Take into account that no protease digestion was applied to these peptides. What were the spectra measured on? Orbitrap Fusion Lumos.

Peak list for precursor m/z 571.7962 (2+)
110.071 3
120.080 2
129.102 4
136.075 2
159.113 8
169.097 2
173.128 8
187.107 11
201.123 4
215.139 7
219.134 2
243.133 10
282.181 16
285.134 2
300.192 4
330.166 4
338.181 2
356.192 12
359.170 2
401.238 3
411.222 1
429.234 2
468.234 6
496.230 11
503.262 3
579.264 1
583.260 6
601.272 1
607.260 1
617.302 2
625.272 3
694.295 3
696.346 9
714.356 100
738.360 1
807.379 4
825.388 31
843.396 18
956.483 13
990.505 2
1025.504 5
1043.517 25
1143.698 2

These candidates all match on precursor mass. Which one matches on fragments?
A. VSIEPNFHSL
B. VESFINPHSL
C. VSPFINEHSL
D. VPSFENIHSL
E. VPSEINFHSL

Choose A, VSIEPNFHSL. Compare the matched b and y ions: 11 for A, 3 for B, 5 for C, 3 for D and 5 for E.

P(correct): 0.99
Annotated peaks:
imm(H) 110.071
imm(F) 120.080
a(2) 159.113
b(2)-H2O 169.097
b(2) 187.107
y(2)-H2O 201.123
internal IE-CO 215.139
y(2) 219.134
internal IE 243.133
b(3)-H2O 282.181
internal FH 285.134
b(3) 300.192
internal SIE 330.166
y(3)-H2O 338.181
y(3) 356.192
internal PNF 359.170
a(4) 401.238
b(4)-H2O 411.222
b(4) 429.234
internal PNFH 496.230
y(4) 503.262
internal PNFHS 583.260
y(5) 617.302
y(6)-H2O 696.346
y(6) 714.356
y(7)-H2O 825.388
y(7) 843.396
y(8) 956.483
y(9)-H2O 1025.504
y(9) 1043.517